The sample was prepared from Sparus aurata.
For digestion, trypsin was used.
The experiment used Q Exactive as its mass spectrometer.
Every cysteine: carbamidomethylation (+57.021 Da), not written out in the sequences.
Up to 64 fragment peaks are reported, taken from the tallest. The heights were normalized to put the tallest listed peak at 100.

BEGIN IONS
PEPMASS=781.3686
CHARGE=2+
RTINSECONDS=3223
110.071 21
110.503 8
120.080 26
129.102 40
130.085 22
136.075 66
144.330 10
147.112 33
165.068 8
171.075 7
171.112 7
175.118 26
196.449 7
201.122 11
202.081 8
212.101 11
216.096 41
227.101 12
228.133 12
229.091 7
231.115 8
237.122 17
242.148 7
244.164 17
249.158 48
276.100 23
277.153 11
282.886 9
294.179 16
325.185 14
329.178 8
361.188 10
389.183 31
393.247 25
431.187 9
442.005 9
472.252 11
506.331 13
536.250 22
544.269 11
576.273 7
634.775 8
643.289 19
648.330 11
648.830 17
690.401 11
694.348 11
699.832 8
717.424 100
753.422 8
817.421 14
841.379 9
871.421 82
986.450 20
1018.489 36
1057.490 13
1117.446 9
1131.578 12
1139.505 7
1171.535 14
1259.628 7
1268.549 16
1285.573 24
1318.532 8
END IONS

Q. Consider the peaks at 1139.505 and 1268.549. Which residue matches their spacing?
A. The observed gap, 129.044, agrees with the residue mass of glutamate (E), 129.043.

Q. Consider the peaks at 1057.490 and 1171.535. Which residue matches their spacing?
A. Gap: 114.045 | Match: asparagine (N) | Residue mass: 114.043

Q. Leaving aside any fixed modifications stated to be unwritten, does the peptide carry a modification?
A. Nope.

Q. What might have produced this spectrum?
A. YLNNAYERDEFK, probability 99%

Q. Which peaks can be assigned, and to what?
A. 120.080 immonium F, 129.102 y1-H2O, 130.085 y1-NH3, 136.075 immonium Y, 147.112 y1, 249.158 a2, 277.153 b2, 294.179 y2, 576.273 b5, 634.775 b10++, 643.289 y10++, 694.348 y5, 699.832 y11++, 986.450 y7, 1057.490 y8, 1139.505 b9, 1171.535 y9, 1268.549 b10, 1285.573 y10

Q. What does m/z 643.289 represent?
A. m/z 643.289 is assigned as y10++, that is, the last 10 residues (NNAYERDEFK), charge 2+.

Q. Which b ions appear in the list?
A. b2, b5, b9 and b10.